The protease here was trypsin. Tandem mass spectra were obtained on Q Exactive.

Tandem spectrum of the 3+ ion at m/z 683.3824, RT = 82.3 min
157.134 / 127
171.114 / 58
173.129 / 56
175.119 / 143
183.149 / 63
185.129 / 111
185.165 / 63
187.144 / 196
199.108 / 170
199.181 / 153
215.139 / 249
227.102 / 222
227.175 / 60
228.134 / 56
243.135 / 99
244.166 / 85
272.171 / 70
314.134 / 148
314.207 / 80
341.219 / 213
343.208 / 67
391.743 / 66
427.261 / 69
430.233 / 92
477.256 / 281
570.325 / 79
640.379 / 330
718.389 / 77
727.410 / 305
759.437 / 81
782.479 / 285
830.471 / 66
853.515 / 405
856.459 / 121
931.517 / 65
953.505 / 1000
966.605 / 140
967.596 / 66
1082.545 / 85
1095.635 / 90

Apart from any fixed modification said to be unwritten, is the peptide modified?
The answer is no.

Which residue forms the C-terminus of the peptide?
Arginine, written R.

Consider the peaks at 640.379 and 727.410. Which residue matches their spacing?
Spacing 87.031 -> serine (S), residue mass 87.032.

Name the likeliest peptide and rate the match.
KAALDALVALEPESPLSAPR [99%]

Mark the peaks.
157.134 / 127 AL-CO internal
171.114 / 58 VA internal
173.129 / 56 none
175.119 / 143 y1
183.149 / 63 none
185.129 / 111 AL internal
185.165 / 63 none
187.144 / 196 none
199.108 / 170 EP-CO internal
199.181 / 153 none
215.139 / 249 LE-CO internal
227.102 / 222 EP internal
227.175 / 60 none
228.134 / 56 none
243.135 / 99 LE internal
244.166 / 85 none
272.171 / 70 y2
314.134 / 148 PES internal
314.207 / 80 none
341.219 / 213 none
343.208 / 67 y3
391.743 / 66 b8^2
427.261 / 69 b9^2
430.233 / 92 none
477.256 / 281 y9^2
570.325 / 79 b6
640.379 / 330 y6
718.389 / 77 none
727.410 / 305 y7
759.437 / 81 none
782.479 / 285 b8
830.471 / 66 none
853.515 / 405 b9
856.459 / 121 y8
931.517 / 65 none
953.505 / 1000 y9
966.605 / 140 b10
967.596 / 66 none
1082.545 / 85 y10
1095.635 / 90 b11